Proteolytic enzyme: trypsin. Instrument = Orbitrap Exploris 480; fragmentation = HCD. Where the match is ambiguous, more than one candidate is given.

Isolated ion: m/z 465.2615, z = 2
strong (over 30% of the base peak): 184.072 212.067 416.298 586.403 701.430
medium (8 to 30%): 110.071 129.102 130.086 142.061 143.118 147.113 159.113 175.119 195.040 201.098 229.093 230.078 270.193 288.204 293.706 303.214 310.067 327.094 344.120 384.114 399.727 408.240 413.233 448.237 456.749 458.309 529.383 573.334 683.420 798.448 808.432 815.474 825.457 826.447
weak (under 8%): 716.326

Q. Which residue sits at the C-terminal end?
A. Lysine (K).

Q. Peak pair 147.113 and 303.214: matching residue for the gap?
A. A gap of 156.101 fits arginine (R), residue mass 156.101.

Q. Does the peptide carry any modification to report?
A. No modifications to list.

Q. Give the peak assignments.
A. 147.113 = y1 | 303.214 = y2 | 416.298 = y3 | 529.383 = y4 | 586.403 = y5 | 293.706 = y5(2+) | 701.430 = y6 | 815.474 = y7 | 408.240 = y7(2+) | 229.093 = b2 | 344.120 = b3 | 129.102 = y1-H2O | 130.086 = y1-NH3 | 683.420 = y6-H2O | 798.448 = y7-NH3 | 399.727 = y7-NH3(2+) | 212.067 = b2-NH3 | 327.094 = b3-NH3 | 384.114 = b4-NH3 | 201.098 = a2 | 456.749 = prec-NH3(2+) | 230.078 = internal-ND | 270.193 = internal-IR

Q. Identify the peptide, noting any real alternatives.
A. NNDGIIRK
Posterior probability: 99%
Competing matches: none